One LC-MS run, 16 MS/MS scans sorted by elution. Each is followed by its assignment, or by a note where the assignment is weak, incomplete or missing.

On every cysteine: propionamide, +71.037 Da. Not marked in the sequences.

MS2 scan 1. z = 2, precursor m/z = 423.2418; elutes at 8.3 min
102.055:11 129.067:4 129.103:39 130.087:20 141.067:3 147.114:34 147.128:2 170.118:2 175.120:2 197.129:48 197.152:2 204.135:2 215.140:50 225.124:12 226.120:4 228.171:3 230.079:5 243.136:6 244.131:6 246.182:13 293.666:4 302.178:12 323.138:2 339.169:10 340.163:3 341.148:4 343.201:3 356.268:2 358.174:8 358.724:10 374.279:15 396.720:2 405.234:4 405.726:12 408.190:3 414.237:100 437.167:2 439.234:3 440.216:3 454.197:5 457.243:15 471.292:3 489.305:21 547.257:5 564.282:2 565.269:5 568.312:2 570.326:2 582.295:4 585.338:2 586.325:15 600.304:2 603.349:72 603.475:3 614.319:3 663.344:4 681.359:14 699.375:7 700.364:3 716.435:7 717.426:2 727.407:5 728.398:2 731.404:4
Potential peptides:
  ELNDKVK, probability 0.95
Elemental formula: C36H64N10O13 | Mass error: +4.3 ppm
Interpreted peaks: 102.055 -> a1; 129.103 -> y1-H2O; 130.087 -> y1-NH3; 147.114 -> y1; 215.140 -> a2; 225.124 -> b2-H2O; 228.171 -> y2-H2O; 230.079 -> ND internal; 243.136 -> b2; 244.131 -> DK internal; 246.182 -> y2; 293.666 -> y5-NH3²⁺; 302.178 -> y5²⁺; 339.169 -> b3-H2O; 343.201 -> DKV internal; 356.268 -> y3-H2O; 358.174 -> NDK internal; 358.724 -> y6²⁺; 374.279 -> y3; 414.237 -> precursor-H2O²⁺; 454.197 -> b4-H2O; 457.243 -> NDKV internal; 471.292 -> y4-H2O; 489.305 -> y4; 582.295 -> b5-H2O; 585.338 -> y5-H2O; 586.325 -> y5-NH3; 600.304 -> b5; 603.349 -> y5; 681.359 -> b6-H2O; 699.375 -> b6; 716.435 -> y6

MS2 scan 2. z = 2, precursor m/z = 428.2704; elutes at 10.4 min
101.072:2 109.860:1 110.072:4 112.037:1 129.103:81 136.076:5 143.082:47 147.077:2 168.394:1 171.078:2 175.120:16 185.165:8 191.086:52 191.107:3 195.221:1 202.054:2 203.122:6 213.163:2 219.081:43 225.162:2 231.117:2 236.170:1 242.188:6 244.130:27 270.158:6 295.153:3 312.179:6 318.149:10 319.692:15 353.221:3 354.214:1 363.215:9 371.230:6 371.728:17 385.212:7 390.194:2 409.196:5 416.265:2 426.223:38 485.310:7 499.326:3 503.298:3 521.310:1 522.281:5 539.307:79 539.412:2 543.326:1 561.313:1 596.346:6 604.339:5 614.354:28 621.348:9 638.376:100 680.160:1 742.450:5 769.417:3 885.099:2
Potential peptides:
  LKEIPGAK, probability 0.70
Interpreted peaks: 129.103 -> y1-H2O; 225.162 -> b2-NH3; 242.188 -> b2; 353.221 -> b3-H2O; 354.214 -> y4-H2O; 363.215 -> y7-NH3²⁺; 371.230 -> b3; 371.728 -> y7²⁺; 485.310 -> y5; 596.346 -> y6-H2O; 614.354 -> y6; 742.450 -> y7
Likely interfering peptide: SMVINHR (2+), giving 175.120 -> y1; 219.081 -> b2; 312.179 -> y2; 318.149 -> b3; 426.223 -> y3; 539.307 -> y4; 638.376 -> y5; 769.417 -> y6

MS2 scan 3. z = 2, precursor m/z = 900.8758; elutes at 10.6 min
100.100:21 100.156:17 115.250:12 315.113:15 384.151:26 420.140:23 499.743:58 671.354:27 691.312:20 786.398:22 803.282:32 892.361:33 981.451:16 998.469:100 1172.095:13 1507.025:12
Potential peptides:
  MCNPNGDPDDENRPR, probability 0.90
Elemental formula: C69H109N25O28S2 | Mass error: +3.1 ppm
Interpreted peaks: 384.151 -> PNGD internal; 420.140 -> b3; 499.743 -> y8²⁺; 671.354 -> y5; 691.312 -> y12²⁺; 786.398 -> y6; 803.282 -> b7; 892.361 -> precursor-NH3²⁺; 981.451 -> y8-NH3; 998.469 -> y8

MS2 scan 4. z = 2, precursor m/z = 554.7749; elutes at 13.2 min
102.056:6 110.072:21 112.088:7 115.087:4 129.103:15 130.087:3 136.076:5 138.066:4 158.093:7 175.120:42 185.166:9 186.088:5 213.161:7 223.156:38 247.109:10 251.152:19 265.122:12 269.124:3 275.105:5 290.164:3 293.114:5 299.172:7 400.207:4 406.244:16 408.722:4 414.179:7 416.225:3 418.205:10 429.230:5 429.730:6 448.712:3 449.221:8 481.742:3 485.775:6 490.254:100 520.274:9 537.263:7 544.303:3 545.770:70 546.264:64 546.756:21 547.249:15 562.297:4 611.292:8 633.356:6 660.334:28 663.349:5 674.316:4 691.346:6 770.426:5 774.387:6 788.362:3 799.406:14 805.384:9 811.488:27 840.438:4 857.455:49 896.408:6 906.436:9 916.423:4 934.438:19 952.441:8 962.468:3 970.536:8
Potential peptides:
  EYRLENER, probability 0.98
Elemental formula: C46H73N15O17 | Mass error: +3.9 ppm
Interpreted peaks: 102.056 -> a1; 112.088 -> imm(R-NH3); 136.076 -> imm(Y); 158.093 -> y1-NH3; 175.120 -> y1; 265.122 -> a2; 275.105 -> b2-H2O; 293.114 -> b2; 400.207 -> y6-NH3²⁺; 408.722 -> y6²⁺; 418.205 -> y3; 449.221 -> b3; 481.742 -> y7-NH3²⁺; 490.254 -> y7²⁺; 545.770 -> precursor-H2O²⁺; 546.264 -> precursor-NH3²⁺; 547.249 -> y4; 562.297 -> b4; 660.334 -> y5; 663.349 -> a5; 674.316 -> b5-NH3; 691.346 -> b5; 788.362 -> b6-NH3; 799.406 -> y6-NH3; 805.384 -> b6; 906.436 -> a7; 916.423 -> b7-H2O; 934.438 -> b7; 962.468 -> y7-NH3

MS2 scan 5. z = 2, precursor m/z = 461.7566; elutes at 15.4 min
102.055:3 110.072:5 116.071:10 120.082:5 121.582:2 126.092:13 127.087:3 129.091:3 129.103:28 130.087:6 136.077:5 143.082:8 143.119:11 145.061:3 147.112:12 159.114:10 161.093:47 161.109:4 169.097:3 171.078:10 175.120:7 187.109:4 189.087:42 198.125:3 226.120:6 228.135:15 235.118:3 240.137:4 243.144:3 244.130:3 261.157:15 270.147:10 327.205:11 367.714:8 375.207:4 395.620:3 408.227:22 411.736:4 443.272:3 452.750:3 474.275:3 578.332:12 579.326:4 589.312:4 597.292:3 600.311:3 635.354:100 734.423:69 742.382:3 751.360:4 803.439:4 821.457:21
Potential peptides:
  TSVGK(+42.01)FNK, probability 0.99
Elemental formula: C41H67N11O13 | Mass error: +7.2 ppm
Interpreted peaks: 120.082 -> imm(F); 126.092 -> imm(K(ac)-NH3); 129.103 -> y1-H2O; 130.087 -> y1-NH3; 143.119 -> imm(K(ac)); 147.112 -> y1; 159.114 -> SV-CO internal; 161.093 -> a2; 169.097 -> SV-H2O internal; 171.078 -> b2-H2O; 187.109 -> SV internal; 189.087 -> b2; 228.135 -> GK(+42.01) internal; 243.144 -> y2-H2O; 244.130 -> y2-NH3; 261.157 -> y2; 270.147 -> b3-H2O; 327.205 -> VGK(+42.01) internal; 367.714 -> y6²⁺; 375.207 -> GK(+42.01)F internal; 408.227 -> y3; 452.750 -> precursor-H2O²⁺; 474.275 -> VGK(+42.01)F internal; 578.332 -> y4; 635.354 -> y5; 734.423 -> y6; 803.439 -> y7-H2O; 821.457 -> y7

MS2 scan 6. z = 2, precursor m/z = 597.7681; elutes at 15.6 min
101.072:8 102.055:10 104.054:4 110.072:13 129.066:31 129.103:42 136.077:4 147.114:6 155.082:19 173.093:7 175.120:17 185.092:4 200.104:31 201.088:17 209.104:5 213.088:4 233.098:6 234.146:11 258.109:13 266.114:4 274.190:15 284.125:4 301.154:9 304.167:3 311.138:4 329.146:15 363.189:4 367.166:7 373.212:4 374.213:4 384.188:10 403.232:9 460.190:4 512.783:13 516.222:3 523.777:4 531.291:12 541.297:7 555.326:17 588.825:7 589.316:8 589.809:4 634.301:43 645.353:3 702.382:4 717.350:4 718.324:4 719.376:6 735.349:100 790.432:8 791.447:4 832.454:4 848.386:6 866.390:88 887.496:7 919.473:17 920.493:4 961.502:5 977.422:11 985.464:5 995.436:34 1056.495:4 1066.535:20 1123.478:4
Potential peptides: no reliable match
A peptide near this m/z would explain some peaks: KFESAGVIESK (2+), giving 147.114 -> y1; 234.146 -> y2; 363.189 -> y3; 719.376 -> b7; 790.432 -> y8; 832.454 -> b8; 919.473 -> y9; 961.502 -> b9; 1066.535 -> y10

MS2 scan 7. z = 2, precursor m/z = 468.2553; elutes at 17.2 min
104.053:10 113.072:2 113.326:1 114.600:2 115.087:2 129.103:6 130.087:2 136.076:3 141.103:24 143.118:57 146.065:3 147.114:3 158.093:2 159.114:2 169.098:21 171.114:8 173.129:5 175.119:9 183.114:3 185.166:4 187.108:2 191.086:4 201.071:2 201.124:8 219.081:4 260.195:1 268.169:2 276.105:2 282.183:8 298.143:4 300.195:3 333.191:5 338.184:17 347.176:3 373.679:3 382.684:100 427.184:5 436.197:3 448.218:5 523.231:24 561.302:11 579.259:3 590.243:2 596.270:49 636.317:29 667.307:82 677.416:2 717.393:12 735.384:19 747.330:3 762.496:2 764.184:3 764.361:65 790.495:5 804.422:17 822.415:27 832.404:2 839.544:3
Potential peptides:
  ISVISCSR, probability 0.95
Elemental formula: C38H70N12O13S | Mass error: +5.8 ppm
Interpreted peaks: 158.093 -> y1-NH3; 173.129 -> a2; 175.119 -> y1; 183.114 -> b2-H2O; 201.124 -> b2; 282.183 -> b3-H2O; 300.195 -> b3; 436.197 -> y3; 523.231 -> y4; 636.317 -> y5; 735.384 -> y6; 822.415 -> y7

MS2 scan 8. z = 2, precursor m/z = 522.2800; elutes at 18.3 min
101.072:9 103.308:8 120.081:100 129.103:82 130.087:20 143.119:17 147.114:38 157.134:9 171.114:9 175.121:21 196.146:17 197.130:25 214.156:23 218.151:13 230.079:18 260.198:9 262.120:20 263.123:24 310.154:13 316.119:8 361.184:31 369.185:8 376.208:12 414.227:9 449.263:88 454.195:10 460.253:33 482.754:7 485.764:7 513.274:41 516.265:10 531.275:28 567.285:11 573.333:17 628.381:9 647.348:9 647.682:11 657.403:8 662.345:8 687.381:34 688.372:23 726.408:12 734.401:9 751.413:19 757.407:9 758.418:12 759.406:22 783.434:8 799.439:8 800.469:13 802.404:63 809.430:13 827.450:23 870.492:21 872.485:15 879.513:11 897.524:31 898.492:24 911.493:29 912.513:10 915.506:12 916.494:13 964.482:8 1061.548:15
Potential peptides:
  QLDNIVGER, probability 0.98
Elemental formula: C43H74N14O16 | Mass error: +4.5 ppm
Interpreted peaks: 101.072 -> a1; 175.121 -> y1; 214.156 -> a2; 361.184 -> y3; 454.195 -> b4-NH3; 460.253 -> y4; 513.274 -> precursor-H2O²⁺; 567.285 -> b5-NH3; 573.333 -> y5; 687.381 -> y6; 802.404 -> y7; 915.506 -> y8

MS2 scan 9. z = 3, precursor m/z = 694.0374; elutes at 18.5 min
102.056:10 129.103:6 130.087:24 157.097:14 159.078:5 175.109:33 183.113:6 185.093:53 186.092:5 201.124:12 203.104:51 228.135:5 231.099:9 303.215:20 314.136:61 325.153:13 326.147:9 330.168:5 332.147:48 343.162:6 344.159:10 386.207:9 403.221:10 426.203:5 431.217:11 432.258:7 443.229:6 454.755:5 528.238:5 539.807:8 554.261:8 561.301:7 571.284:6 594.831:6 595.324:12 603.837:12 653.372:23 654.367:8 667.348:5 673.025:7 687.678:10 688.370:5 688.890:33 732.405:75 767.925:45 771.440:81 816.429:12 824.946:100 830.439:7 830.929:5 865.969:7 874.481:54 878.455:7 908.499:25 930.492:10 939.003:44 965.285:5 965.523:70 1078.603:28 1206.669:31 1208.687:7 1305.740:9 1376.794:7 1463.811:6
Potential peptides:
  TTEVNASAVQIGHPIEEKR at M+1, probability 0.90
Elemental formula: C88H147N27O31
Interpreted peaks: 102.056 -> imm(E); 159.078 -> AS internal; 175.109 -> a2; 185.093 -> b2-H2O; 203.104 -> b2; 228.135 -> VQ internal; 231.099 -> TE internal; 303.215 -> y2; 314.136 -> b3-H2O; 325.153 -> EVN-H2O internal; 330.168 -> TEV internal; 332.147 -> b3; 343.162 -> EVN internal; 344.159 -> NASA internal; 386.207 -> SAVQ internal; 403.221 -> a4; 431.217 -> b4; 432.258 -> y3; 454.755 -> y7²⁺; 528.238 -> b5-NH3; 539.807 -> y9²⁺; 561.301 -> y4; 594.831 -> y10-H2O²⁺; 595.324 -> y10-NH3²⁺; 603.837 -> y10²⁺; 653.372 -> y11²⁺; 688.890 -> y12²⁺; 732.405 -> y13²⁺; 767.925 -> y14²⁺; 771.440 -> y6; 816.429 -> y15-NH3²⁺; 824.946 -> y15²⁺; 865.969 -> y16-NH3²⁺; 874.481 -> y16²⁺; 908.499 -> y7; 930.492 -> y17-NH3²⁺; 939.003 -> y17²⁺; 965.523 -> y8; 1078.603 -> y9; 1206.669 -> y10; 1305.740 -> y11; 1463.811 -> y13

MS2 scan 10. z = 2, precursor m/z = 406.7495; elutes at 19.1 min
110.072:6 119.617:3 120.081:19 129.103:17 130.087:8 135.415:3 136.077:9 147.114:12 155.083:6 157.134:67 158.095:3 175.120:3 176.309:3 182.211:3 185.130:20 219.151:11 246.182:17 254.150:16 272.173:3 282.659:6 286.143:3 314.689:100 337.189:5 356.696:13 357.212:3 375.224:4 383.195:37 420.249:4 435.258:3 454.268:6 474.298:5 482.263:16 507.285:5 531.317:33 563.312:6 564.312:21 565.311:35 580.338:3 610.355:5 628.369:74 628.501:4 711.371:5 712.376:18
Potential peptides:
  ALPGVEVK, probability 0.98
Elemental formula: C37H65N9O11 | Mass error: +5.0 ppm
Interpreted peaks: 129.103 -> y1-H2O; 130.087 -> y1-NH3; 147.114 -> y1; 155.083 -> PG internal; 157.134 -> a2; 185.130 -> b2; 246.182 -> y2; 254.150 -> PGV internal; 286.143 -> GVE internal; 314.689 -> y6²⁺; 357.212 -> y3-H2O; 375.224 -> y3; 383.195 -> PGVE internal; 474.298 -> y4; 482.263 -> PGVEV internal; 531.317 -> y5; 610.355 -> y6-H2O; 628.369 -> y6

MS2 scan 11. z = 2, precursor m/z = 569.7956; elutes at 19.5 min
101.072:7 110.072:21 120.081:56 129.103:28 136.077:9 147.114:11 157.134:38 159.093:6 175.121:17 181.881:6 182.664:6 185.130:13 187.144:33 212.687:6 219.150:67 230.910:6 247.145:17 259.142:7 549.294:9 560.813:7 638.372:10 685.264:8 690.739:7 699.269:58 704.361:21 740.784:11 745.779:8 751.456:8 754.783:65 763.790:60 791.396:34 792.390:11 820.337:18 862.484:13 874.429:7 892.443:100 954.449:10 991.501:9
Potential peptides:
  FVTSGTLEER, probability 0.90
Elemental formula: C49H79N13O18 | Mass error: +8.8 ppm
Interpreted peaks: 120.081 -> imm(F); 175.121 -> y1; 219.150 -> a2; 247.145 -> b2; 704.361 -> y6; 791.396 -> y7; 874.429 -> y8-H2O; 892.443 -> y8; 991.501 -> y9

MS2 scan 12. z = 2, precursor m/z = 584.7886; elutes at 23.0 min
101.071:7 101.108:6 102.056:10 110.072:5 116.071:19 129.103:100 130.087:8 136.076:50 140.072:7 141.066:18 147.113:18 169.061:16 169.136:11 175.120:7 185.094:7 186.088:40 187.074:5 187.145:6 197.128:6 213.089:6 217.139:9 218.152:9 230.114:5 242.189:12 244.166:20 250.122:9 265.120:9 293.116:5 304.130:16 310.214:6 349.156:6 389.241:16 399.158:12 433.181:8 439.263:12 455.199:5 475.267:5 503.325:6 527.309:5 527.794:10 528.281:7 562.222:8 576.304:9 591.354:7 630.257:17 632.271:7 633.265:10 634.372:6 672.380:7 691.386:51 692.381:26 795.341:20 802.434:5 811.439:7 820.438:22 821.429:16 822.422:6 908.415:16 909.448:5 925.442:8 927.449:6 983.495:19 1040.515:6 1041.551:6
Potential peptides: unidentified

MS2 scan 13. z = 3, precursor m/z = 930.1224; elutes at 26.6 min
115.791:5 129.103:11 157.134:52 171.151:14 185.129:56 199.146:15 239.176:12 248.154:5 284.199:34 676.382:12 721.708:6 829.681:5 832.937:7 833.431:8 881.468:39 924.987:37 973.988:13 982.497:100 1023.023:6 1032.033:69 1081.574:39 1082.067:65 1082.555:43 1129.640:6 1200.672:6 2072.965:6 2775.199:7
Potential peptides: unknown

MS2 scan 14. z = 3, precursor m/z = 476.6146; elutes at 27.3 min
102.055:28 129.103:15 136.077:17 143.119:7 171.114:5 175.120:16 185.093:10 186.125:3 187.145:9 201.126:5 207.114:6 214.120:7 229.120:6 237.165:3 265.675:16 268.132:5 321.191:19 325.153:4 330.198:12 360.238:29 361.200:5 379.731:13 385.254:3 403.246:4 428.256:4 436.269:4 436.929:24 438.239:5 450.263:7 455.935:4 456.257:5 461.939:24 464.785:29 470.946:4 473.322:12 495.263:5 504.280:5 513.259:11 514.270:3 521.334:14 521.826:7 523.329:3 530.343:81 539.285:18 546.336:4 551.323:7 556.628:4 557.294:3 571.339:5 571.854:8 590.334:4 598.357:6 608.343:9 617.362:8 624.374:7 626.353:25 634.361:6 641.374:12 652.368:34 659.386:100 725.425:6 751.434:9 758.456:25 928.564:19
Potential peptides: unassigned

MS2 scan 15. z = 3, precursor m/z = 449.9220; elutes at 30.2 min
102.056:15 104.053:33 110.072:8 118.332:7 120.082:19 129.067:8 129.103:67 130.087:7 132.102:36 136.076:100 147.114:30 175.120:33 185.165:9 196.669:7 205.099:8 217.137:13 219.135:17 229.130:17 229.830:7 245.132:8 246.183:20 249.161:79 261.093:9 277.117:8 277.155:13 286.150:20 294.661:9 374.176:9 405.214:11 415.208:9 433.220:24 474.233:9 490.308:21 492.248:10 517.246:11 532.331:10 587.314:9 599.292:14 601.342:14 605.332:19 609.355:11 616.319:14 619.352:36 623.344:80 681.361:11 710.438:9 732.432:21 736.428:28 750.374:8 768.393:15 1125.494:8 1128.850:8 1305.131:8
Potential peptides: not identified

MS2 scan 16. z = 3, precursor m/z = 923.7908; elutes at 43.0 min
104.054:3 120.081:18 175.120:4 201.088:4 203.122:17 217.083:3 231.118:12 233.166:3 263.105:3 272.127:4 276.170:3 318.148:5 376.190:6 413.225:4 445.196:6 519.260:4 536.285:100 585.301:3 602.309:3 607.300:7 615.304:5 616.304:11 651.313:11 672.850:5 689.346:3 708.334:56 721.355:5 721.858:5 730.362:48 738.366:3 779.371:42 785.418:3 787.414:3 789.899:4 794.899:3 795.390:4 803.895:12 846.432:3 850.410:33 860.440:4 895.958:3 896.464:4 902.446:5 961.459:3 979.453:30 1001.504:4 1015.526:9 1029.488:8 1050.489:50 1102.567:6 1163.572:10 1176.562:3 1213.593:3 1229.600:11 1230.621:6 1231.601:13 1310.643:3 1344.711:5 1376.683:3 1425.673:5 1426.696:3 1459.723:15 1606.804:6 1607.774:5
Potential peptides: no confident match

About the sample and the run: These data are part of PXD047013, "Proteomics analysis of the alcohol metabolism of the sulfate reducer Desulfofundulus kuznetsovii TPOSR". Sample from Desulfofundulus sp. TPOSR. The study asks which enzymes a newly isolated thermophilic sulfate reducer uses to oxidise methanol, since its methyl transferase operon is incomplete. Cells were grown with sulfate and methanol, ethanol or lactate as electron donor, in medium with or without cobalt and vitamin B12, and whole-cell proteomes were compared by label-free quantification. Sample details: strain: TPOSR (DSM 110707); genome: GCF_011393055.1; material: cells; treatment: lactate (20 mM) as electron donor; time: mid-exponential phase. Protein cleavage by trypsin. These are HCD spectra acquired on Orbitrap Exploris 480.